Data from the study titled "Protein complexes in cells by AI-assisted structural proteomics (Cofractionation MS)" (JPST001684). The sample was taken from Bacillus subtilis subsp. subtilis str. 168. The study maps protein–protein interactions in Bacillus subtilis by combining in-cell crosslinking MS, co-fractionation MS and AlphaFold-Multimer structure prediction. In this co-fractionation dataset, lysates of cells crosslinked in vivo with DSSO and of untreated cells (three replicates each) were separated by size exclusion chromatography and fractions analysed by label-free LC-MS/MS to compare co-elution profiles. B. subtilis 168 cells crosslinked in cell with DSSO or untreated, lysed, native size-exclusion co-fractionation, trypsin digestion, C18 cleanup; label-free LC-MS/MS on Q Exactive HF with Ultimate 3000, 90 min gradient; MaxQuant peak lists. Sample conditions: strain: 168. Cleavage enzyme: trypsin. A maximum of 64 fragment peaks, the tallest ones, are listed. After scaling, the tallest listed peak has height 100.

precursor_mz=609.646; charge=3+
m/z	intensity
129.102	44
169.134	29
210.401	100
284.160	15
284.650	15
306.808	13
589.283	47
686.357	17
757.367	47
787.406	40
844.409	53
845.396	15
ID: RVQSTNTPVSPAPSEEK
Conf.: very likely, 90%
Mods: none
Calculated monoisotopic mass: 1825.9170 Da
Share of listed intensity explained: 61%
Bond coverage: 5 of 16
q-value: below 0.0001
Observed mass: 1825.916 Da
Identified fragments:
589.28 → y(5)
757.37 → y(7)
844.41 → y(8)
686.36 → b(6)
787.41 → b(7)
129.10 → y(1)-18
284.16 → PVS internal